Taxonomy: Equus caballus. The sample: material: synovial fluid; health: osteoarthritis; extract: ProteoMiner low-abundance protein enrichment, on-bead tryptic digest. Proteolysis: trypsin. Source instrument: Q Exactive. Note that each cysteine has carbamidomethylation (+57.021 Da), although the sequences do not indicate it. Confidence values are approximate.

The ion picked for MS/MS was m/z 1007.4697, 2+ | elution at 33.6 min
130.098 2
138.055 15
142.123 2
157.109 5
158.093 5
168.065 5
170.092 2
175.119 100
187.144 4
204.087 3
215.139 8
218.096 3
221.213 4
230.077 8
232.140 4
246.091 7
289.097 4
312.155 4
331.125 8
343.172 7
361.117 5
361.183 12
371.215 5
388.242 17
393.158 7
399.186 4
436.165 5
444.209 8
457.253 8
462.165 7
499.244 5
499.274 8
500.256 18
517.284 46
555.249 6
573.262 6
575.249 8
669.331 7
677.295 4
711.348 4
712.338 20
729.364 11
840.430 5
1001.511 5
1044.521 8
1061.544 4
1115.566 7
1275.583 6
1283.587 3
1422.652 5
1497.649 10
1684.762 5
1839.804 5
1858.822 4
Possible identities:
* ITDNMFCAGFKPDEGRR | 99%
Modified residues: only the fixed ones
Elemental formula: C85H132N26O27S2
Calculated monoisotopic mass: 2012.9197 Da
Error: +2.6 ppm
Explained intensity: 81%
From protein: Prothrombin (F2, F7BFJ1)
Order taken from the database: I1-T2, F6-A8, G9-K11, P12-D13, G15-R16
Fragment matches:
175.119 y(1)
517.284 y(4)
712.338 y(6)-NH3
500.256 y(4)-NH3
388.242 y(3)
729.364 y(6)
1497.649 b(13)
230.077 int. DN
499.274 y(4)-H2O
444.209 b(4)
331.125 int. TDN
1044.521 y(9)-NH3
215.139 b(2)
575.249 b(5)
343.172 int. EGR
246.091 int. NM
393.158 int. NMF
462.165 int. TDNM
1115.566 y(10)-NH3
1275.583 y(11)-NH3
555.249 int. PDEGR
1684.762 y(14)
840.430 y(7)-NH3
158.093 y(1)-NH3
157.109 y(1)-H2O
1839.804 b(16)
371.215 y(3)-NH3
1422.652 y(12)-NH3
361.117 int. DNM
436.165 int. FCAG
711.348 y(6)-H2O
187.144 a(2)
1061.544 y(9)
289.097 int. CAG
312.155 b(3)-H2O
218.096 int. NM-CO